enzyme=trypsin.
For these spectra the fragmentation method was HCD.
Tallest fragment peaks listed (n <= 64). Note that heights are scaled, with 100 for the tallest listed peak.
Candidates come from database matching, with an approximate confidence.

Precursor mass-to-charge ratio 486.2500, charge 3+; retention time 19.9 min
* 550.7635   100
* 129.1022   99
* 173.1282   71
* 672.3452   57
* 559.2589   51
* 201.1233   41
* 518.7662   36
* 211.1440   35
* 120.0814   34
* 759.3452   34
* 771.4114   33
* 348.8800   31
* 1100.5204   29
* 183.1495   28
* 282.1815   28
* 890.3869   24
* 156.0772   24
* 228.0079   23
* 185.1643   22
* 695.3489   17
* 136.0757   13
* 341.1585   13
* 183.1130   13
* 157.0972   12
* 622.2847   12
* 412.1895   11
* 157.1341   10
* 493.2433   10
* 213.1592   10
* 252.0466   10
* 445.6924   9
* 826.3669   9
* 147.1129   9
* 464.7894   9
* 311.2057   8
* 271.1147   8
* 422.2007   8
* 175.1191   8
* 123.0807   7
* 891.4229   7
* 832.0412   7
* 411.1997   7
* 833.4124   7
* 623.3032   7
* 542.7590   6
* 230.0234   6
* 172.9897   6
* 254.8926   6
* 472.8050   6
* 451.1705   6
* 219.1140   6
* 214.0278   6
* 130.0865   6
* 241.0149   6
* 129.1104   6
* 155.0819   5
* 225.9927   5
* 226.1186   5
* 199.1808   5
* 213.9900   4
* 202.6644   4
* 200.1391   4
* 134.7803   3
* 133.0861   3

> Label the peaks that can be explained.
129.1022 a2
130.0865 y1-NH3
147.1129 y1
157.0972 b2
226.1186 b3-H2O
422.2007 y3
445.6924 y7 2+
493.2433 y4
518.7662 y9-CH4SO 2+
550.7635 y9 2+
622.2847 y5
695.3489 y6-CH4SO
759.3452 y6
890.3869 y7
1100.5204 y9

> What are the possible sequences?
1. GVSIPLMHEAM[+15.9949]QK 0.99